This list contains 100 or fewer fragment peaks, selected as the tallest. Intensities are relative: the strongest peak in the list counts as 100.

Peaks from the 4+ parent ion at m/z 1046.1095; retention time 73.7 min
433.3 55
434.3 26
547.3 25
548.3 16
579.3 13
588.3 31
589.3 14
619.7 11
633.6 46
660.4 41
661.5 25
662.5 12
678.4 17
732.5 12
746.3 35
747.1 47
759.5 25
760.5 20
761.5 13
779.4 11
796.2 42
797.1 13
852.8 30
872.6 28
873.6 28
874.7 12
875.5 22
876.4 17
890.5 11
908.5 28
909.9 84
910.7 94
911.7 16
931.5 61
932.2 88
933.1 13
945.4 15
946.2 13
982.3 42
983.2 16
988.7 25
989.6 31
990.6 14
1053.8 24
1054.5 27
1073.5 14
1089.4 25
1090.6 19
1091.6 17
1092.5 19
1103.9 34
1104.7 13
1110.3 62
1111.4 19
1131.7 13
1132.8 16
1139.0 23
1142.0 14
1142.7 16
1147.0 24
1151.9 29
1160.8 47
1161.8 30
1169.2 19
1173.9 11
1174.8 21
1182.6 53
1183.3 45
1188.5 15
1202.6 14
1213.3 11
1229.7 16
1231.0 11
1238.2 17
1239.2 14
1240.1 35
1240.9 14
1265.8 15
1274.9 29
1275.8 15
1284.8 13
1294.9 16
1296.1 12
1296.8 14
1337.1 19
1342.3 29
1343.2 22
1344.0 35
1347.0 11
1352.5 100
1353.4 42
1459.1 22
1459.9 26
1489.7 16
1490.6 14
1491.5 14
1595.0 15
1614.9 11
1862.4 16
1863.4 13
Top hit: [TMT6plex]-TFTVTEK[TMT6plex]PEVIDASELTPAVTTYK[TMT6plex]LVINGK[TMT6plex], probability 0.99
Theoretical neutral mass: 4180.4058 Da
Explained intensity: 36%
Bond coverage: 20 of 29
Protein: Immunoglobulin G-binding protein G (spg, P06654)
Taxon: Streptococcus sp.
Precursor neutral mass: 4180.409 Da
Annotated peaks:
* 433.3 = y(2)
* 547.3 = y(3)
* 660.4 = y(4)
* 759.5 = y(5)
* 872.6 = y(6)
* 1229.7 = y(7)
* 1595.0 = y(10)
* 931.5 = y(13)^2
* 982.3 = y(14)^2
* 1147.0 = y(17)^2
* 1182.6 = y(18)^2
* 1240.1 = y(19)^2
* 1459.1 = y(23)^2
* 579.3 = b(3)
* 678.4 = b(4)
* 779.4 = b(5)
* 908.5 = b(6)
* 1265.8 = b(7)
* 633.6 = b(7)^2
* 746.3 = b(9)^2
* 796.2 = b(10)^2
* 852.8 = b(11)^2
* 909.9 = b(12)^2
* 1053.8 = b(15)^2
* 1110.3 = b(16)^2
* 1160.8 = b(17)^2
* 890.5 = b(6)-18

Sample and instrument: Species sampled: Homo sapiens. Proteolysis: trypsin. Recorded with CID fragmentation (instrument: LTQ Orbitrap Velos). The fragment scans are low resolution (about ±0.5 m/z).